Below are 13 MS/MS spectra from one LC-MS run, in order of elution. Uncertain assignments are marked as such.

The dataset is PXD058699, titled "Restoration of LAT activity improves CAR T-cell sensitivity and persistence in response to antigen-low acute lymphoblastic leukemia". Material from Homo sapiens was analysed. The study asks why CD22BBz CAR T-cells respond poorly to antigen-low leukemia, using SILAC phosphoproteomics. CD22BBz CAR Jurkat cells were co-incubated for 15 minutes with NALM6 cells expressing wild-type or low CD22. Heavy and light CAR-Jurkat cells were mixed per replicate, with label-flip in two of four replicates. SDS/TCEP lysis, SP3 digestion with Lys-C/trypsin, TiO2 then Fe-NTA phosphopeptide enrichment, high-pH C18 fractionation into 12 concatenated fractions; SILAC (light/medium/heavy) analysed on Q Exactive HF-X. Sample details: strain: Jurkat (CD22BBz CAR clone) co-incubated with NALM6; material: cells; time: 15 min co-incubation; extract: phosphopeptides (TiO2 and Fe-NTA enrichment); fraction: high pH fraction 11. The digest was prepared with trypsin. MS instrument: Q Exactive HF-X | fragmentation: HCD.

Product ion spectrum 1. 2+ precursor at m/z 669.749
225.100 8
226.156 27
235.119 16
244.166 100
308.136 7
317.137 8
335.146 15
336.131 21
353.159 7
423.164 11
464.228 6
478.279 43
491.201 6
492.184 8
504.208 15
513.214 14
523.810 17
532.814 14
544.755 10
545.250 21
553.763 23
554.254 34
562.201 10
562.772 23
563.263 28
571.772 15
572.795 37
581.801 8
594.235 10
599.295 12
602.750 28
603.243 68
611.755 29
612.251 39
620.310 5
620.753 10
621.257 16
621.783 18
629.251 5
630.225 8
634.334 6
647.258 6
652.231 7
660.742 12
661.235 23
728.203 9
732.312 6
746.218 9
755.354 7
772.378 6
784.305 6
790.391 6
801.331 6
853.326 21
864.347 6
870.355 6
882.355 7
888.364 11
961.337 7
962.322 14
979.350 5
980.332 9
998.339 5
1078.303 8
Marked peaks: 244.166 y2, 478.279 y4, 732.312 y6, 562.201 y9++, 353.159 b3, 226.156 y2-H2O, 634.334 y6-H3PO4, 801.331 y7-H3PO4, 888.364 y8-H3PO4, 513.214 y9-H3PO4++, 335.146 b3-H2O, 336.131 b3-NH3, 423.164 b4-NH3, 1078.303 b9-NH3, 620.753 parent-H3PO4++, 660.742 parent-H2O++, 661.235 parent-NH3++
Suggested sequence: QSHSS(ph)SS(ph)PHPK
How sure: 75%
Other candidates: QSHSS(ph)S(ph)SPHPK 15%; QSHS(ph)SSS(ph)PHPK 5%
Neutral mass: 1337.483 Da

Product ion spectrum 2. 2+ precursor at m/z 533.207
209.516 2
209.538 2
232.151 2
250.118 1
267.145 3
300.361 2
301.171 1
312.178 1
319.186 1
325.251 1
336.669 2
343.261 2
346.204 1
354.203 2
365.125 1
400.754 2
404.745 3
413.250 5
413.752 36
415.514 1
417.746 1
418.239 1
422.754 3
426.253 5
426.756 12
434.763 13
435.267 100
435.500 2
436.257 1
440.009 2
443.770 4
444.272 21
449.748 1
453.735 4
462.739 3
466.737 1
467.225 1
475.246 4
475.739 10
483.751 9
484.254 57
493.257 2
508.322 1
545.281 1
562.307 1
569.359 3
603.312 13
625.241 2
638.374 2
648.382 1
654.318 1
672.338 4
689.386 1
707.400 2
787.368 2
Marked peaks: 312.178 y2, 603.312 y5, 672.338 y6-H3PO4, 336.669 y6-H3PO4++, 365.125 b3-H3PO4
Suggested sequence: S(ph)KS(ph)PGHHR
How sure: 75%
Neutral mass: 1064.399 Da

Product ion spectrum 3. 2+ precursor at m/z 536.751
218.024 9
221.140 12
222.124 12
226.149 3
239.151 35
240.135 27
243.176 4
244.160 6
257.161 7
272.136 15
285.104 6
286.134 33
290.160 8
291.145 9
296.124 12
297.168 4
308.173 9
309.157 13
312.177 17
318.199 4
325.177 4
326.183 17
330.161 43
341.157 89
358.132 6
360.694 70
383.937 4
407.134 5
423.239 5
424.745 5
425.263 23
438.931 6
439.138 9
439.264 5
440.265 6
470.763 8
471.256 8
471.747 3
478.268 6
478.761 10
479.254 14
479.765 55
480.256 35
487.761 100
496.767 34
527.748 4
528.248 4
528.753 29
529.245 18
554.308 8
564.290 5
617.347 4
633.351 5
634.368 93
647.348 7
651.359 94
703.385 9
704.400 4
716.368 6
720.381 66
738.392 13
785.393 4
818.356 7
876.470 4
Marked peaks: no ion series assigned
Suggested sequence: unidentified
Neutral mass: 1071.487 Da

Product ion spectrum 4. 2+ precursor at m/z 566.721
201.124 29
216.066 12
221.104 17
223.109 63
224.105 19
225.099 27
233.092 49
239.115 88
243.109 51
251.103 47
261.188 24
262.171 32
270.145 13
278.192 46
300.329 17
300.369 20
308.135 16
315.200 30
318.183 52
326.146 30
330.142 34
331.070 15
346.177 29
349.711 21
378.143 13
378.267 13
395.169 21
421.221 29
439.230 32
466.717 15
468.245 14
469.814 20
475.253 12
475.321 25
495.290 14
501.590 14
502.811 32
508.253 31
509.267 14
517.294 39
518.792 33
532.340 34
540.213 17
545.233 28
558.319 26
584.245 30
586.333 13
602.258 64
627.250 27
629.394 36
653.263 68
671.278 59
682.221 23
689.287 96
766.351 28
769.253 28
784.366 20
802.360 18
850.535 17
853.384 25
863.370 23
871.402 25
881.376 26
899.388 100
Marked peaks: 243.109 y2, 330.142 y3, 545.233 y6, 602.258 y7, 689.287 y8, 802.360 y9, 331.070 b2, 225.099 y2-H2O, 584.245 y7-H2O, 671.278 y8-H2O, 784.366 y9-H2O, 871.402 y10-H3PO4, 233.092 b2-H3PO4, 346.177 b3-H3PO4
Suggested sequence: YS(ph)LSGGGTSSH
How sure: 60%
Other candidates: YSLS(ph)GGGTSSH 35%
Neutral mass: 1131.427 Da

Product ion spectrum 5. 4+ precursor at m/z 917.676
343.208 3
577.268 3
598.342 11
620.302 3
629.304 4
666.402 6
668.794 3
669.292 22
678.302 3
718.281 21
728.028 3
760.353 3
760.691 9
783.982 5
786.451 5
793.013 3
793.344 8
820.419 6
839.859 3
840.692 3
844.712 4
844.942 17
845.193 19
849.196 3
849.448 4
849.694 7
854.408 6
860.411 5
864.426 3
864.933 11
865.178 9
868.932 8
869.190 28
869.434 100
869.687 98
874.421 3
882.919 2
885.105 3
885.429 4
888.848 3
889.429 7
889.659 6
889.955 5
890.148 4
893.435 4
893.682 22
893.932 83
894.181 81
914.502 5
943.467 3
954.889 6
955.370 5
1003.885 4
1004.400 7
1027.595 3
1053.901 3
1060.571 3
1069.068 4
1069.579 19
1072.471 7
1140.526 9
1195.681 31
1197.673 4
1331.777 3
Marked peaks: no ion series assigned
Suggested sequence: not identified
Neutral mass: 3666.675 Da

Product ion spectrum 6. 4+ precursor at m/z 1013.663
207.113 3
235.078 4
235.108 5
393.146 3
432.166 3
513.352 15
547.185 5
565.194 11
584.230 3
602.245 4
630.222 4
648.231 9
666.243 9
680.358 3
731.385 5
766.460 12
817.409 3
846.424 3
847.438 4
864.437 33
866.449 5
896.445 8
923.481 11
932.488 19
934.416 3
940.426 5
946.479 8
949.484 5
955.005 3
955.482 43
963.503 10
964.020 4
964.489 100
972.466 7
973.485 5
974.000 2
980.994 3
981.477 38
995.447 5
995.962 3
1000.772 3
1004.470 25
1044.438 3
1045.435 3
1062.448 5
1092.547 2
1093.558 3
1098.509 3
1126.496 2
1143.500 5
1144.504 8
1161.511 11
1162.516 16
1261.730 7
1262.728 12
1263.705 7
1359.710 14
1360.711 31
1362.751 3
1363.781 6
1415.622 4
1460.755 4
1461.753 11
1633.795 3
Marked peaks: no ion series assigned
Suggested sequence: unidentified
Neutral mass: 4050.623 Da

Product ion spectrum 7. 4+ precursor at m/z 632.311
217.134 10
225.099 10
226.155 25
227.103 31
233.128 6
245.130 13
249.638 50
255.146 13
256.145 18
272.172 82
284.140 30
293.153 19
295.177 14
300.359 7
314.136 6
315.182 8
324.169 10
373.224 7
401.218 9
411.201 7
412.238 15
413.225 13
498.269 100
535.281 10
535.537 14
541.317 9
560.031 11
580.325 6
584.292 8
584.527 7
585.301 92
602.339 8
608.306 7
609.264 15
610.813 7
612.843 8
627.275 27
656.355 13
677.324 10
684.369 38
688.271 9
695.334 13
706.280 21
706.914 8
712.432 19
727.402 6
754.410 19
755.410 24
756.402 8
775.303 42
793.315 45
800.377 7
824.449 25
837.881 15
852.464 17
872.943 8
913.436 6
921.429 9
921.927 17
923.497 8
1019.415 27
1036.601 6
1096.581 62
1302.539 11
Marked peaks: 272.172 y2, 401.218 y3, 498.269 y4, 249.638 y4++, 585.301 y5, 293.153 y5++, 684.369 y6, 755.410 y7, 852.464 y8, 1096.581 y10, 612.843 y11++, 754.410 y13++, 226.155 b2, 706.280 b6, 793.315 b7, 1019.415 b9, 1302.539 b11, 837.881 b14++, 921.927 b16++, 255.146 y2-NH3, 295.177 b3-H3PO4, 608.306 b6-H3PO4, 688.271 b6-H2O, 695.334 b7-H3PO4, 775.303 b7-H2O, 921.429 b9-H3PO4, 872.943 b16-H3PO4++, 217.134 int. PF-CO, 227.103 int. PE, 245.130 int. PF, 256.145 int. PW-CO, 284.140 int. PW, 314.136 int. PSE, 315.182 int. WK, 373.224 int. KPF, 412.238 int. PWK, 656.355 int. PWKPF
Suggested sequence: KPS(ph)PSESPEPWKPFPAVSPEPR
How sure: 95%
Mods: phosphorylation on S3; Formula: C113H169N28O36P; Matched intensity: 77%; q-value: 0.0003; Neutral mass: 2525.215 Da

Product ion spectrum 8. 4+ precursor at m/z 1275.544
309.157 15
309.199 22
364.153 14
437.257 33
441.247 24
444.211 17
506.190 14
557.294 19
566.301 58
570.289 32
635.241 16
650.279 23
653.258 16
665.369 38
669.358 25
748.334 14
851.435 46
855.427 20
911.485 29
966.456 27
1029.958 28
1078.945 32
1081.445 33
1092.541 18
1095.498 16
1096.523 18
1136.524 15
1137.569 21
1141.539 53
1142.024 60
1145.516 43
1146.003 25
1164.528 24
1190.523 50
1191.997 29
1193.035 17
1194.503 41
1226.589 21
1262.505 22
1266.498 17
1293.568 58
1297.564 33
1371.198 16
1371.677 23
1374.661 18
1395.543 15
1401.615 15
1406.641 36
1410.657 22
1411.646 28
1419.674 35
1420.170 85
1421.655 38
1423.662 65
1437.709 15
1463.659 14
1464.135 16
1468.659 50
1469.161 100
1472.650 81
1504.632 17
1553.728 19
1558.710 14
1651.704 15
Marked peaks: no ion series assigned
Suggested sequence: unidentified
Neutral mass: 5098.147 Da

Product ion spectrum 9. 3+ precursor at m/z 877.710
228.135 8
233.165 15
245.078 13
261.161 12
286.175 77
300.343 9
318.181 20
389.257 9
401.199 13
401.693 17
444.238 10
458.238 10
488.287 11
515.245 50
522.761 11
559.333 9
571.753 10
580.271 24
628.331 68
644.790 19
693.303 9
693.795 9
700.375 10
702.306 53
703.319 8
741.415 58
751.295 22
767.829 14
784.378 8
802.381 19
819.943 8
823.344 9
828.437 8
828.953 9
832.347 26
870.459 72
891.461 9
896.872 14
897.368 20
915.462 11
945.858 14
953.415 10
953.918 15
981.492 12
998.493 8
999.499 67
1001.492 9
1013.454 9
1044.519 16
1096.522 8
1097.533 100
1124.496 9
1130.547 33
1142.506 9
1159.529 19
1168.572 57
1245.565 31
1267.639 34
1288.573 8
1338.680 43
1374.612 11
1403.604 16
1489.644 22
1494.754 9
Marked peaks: no ion series assigned
Suggested sequence: not identified
Neutral mass: 2630.108 Da

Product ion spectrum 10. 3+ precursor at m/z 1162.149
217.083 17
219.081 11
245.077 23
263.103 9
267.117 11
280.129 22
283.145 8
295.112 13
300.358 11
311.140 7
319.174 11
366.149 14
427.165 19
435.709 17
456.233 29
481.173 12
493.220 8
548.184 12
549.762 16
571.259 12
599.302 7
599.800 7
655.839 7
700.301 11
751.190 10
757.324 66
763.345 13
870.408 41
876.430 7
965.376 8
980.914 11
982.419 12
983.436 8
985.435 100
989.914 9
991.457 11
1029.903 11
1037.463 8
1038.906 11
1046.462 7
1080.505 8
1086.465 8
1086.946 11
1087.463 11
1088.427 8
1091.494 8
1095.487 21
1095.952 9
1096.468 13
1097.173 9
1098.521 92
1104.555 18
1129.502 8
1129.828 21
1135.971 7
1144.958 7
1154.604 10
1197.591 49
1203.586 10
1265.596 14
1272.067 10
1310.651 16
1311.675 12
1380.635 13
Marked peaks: 319.174 y3, 456.233 y4, 571.259 y5, 700.301 y6, 757.324 y7, 870.408 y8, 435.709 y8++, 985.435 y9, 493.220 y9++, 1098.521 y10, 549.762 y10++, 1197.591 y11, 599.302 y11++, 655.839 y12++, 245.077 b2, 548.184 b5, 982.419 b9, 1095.487 b10, 1265.596 b12, 1380.635 b13, 1080.505 y10-H2O, 1038.906 b19-H3PO4++, 217.083 a2, 1129.502 parent-H3PO4+++, 599.800 y11++ 13C, 1129.828 parent-H3PO4+++ 13C
Suggested sequence: DETDSPTVHLGLDSDS(ph)ES(ph)ELVIDLGEDHSGR
How sure: 40%
Other candidates: DETDSPTVHLGLDS(ph)DS(ph)ESELVIDLGEDHSGR 35%; DETDSPTVHLGLDS(ph)DSES(ph)ELVIDLGEDHSGR 20%
Neutral mass: 3483.425 Da

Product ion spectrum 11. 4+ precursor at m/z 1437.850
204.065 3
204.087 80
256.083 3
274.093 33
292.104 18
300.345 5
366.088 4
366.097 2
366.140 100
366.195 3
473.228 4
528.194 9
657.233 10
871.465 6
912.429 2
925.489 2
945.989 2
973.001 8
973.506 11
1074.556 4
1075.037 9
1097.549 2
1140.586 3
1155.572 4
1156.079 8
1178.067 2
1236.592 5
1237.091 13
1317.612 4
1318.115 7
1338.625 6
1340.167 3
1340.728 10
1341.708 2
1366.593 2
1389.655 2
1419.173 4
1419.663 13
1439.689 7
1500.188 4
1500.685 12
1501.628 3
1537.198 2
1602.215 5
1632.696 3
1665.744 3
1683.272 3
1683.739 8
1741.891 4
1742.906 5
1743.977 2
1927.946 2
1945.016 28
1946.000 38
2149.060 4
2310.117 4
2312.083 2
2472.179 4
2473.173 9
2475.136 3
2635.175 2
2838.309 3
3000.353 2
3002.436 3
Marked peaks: no ion series assigned
Suggested sequence: no peptide assigned
Neutral mass: 5747.371 Da

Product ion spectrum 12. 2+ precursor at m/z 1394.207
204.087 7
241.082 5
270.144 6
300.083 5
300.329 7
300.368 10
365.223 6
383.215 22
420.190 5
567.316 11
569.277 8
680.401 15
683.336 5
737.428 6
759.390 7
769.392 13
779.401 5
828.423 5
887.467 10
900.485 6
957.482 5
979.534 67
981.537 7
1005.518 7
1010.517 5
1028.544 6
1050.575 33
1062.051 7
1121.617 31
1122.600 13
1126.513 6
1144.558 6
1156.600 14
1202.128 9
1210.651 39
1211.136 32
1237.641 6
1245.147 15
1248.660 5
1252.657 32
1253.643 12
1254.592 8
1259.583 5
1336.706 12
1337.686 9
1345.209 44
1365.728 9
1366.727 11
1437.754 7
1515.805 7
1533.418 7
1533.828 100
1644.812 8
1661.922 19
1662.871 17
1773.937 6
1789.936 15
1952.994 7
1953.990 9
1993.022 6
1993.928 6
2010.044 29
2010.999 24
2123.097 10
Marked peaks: 383.215 y3, 569.277 y5, 769.392 y7, 979.534 y9, 1050.575 y10, 1121.617 y11, 1252.657 y12, 1365.728 y13, 1533.828 y15, 1789.936 y17, 1952.994 y18, 2010.044 y19, 1005.518 y19++, 2123.097 y20, 1062.051 y20++, 1210.651 y23++, 1126.513 b10, 1254.592 b11, 1515.805 y15-H2O, 1993.022 y19-NH3, 1202.128 y23-NH3++, 1245.147 y24-H3PO4++, 270.144 b3-H3PO4, 567.316 b6-H3PO4, 680.401 b7-H3PO4, 737.428 b8-H3PO4, 900.485 b9-H3PO4, 1028.544 b10-H3PO4, 1156.600 b11-H3PO4, 1253.643 b12-H3PO4, 1437.754 b14-H3PO4, 1345.209 parent-H3PO4++, 420.190 int. YQQ, 1366.727 y13 13C, 1953.990 y18 13C
Suggested sequence: SLS(ph)PSLLGYQQPALMAAPLSLADAHR
How sure: 80%
Other candidates: S(ph)LSPSLLGYQQPALMAAPLSLADAHR 15%
Neutral mass: 2786.399 Da

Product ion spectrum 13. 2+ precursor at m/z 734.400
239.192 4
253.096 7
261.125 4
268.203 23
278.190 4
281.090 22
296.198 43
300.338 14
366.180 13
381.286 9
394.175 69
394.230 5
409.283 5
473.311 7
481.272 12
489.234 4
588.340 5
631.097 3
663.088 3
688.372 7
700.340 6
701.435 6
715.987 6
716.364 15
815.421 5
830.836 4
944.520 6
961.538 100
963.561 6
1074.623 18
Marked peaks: 473.311 y4, 588.340 y5, 961.538 y8, 481.272 y8++, 1074.623 y9, 281.090 b2, 394.175 b3, 944.520 y8-NH3, 296.198 b3-H3PO4, 409.283 b4-H3PO4, 253.096 a2, 366.180 a3, 261.125 int. PY, 489.234 int. PYLD, 716.364 int. PYLDNL
Suggested sequence: S(ph)LLIPYLDNLVK
How sure: 90%
Mods: phosphorylation on S1; Formula: C66H111N14O21P; Matched intensity: 76%; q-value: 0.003; Neutral mass: 1466.785 Da